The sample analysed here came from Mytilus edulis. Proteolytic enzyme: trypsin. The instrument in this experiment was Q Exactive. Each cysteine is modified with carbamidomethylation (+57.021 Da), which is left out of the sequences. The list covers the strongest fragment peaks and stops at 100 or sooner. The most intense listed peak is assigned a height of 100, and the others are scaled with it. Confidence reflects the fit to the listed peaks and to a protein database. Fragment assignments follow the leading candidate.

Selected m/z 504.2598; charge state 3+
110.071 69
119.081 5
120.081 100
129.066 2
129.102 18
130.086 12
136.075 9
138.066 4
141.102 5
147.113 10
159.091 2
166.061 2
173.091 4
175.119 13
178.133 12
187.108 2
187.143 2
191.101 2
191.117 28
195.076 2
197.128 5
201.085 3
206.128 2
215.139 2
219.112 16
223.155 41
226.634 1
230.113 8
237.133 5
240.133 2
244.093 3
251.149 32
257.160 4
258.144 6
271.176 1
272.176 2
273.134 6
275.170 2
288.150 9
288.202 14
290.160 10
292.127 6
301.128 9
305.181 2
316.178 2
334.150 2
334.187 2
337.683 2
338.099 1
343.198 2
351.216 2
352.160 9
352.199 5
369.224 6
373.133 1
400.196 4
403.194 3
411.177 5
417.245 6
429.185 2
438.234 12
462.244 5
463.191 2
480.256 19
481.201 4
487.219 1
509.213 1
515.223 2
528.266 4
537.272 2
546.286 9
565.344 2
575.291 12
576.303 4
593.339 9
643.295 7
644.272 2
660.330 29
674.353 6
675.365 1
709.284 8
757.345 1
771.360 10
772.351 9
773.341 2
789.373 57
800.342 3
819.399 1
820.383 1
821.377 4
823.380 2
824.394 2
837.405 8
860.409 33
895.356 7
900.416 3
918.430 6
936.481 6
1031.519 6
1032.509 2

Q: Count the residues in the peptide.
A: 12 amino acid residues.

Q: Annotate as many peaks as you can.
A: 110.071: imm(H), 129.102: y1-H2O, 130.086: y1-NH3, 136.075: imm(Y), 147.113: y1, 223.155: a2, 251.149: b2, 257.160: y2-H2O, 258.144: y2-NH3, 275.170: y2, 288.150: y4++, 334.187: b3-H2O, 337.683: y5++, 343.198: ITQ internal, 352.160: DVH internal, 352.199: b3, 400.196: VHY internal, 429.185: HYQ internal, 438.234: y3, 462.244: b4-H2O, 480.256: b4, 481.201: EDVH internal, 515.223: DVHY internal, 528.266: b9-H2O++, 537.272: b9++, 565.344: a5, 575.291: y4, 593.339: b5, 674.353: y5, 819.399: b7-H2O, 820.383: b7-NH3, 837.405: b7, 900.416: y7-H2O, 918.430: y7, 936.481: b8, 1031.519: y8

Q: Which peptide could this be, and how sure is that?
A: HITQLEDVHYQK
Conf.: very high, 99%
Next best: -
Probable second peptide in the scan: FAENEELR [z=2] - 175.119: y1, 219.112: b2, 288.202: y2, 417.245: y3, 546.286: y4, 660.330: y5, 789.373: y6, 860.409: y7